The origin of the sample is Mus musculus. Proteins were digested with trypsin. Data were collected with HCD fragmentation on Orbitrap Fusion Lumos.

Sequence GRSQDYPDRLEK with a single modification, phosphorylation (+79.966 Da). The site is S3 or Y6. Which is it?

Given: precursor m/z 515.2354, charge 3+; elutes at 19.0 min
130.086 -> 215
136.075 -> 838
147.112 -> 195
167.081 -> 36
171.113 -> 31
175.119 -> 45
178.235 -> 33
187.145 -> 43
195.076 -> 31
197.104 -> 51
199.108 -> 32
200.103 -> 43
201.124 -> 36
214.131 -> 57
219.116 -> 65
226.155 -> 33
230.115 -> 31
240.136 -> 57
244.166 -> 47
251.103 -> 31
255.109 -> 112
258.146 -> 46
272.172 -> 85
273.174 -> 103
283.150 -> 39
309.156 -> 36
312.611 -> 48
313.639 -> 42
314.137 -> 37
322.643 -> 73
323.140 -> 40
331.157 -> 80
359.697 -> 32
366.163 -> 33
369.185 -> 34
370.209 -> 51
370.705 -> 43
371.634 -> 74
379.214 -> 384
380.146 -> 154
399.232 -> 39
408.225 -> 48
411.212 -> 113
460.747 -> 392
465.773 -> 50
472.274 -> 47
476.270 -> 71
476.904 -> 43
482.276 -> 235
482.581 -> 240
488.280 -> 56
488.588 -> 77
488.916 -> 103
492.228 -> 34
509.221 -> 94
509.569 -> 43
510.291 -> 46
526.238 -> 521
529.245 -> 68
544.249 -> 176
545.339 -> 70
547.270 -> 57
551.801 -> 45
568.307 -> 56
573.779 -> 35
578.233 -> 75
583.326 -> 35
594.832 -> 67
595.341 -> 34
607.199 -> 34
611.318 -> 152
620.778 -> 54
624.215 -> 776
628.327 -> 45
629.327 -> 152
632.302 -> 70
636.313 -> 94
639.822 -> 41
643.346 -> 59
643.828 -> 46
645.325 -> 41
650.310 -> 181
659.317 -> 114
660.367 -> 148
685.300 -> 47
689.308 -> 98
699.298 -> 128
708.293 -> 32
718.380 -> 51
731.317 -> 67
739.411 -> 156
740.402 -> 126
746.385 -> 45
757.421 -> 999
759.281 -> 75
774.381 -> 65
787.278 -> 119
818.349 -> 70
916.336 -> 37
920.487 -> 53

y7²⁺ at 460.747, b5 at 624.215 and y7 at 920.487 can be matched with the modification on S3, but not with it on Y6. The modified site is S3, giving GRS(+79.97)QDYPDRLEK.

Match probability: 0.99
Interpreted peaks: y1-NH3 at 130.09; immonium Y at 136.08; y1 at 147.11; b2-NH3 at 197.10; b2 at 214.13; y2-H2O at 258.15; y4²⁺ at 273.17; b3-H3PO4 at 283.15; b5²⁺ at 312.61; y6-H2O²⁺ at 370.21; y6-NH3²⁺ at 370.71; y6²⁺ at 379.21; b4-H3PO4 at 411.21; y7²⁺ at 460.75; int. PDRL at 482.28; prec-H3PO4³⁺ at 482.58; b5-H3PO4 at 526.24; b9-H3PO4²⁺ at 529.25; y4 at 545.34; y9-NH3²⁺ at 573.78; b9²⁺ at 578.23; int. PDRLE at 611.32; b5 at 624.22; y5-NH3 at 643.35; b11-H3PO4²⁺ at 650.31; y5 at 660.37; b6-H3PO4 at 689.31; b11²⁺ at 699.30; y6-H2O at 739.41; y6-NH3 at 740.40; y6 at 757.42; a6 at 759.28; b6 at 787.28; y7 at 920.49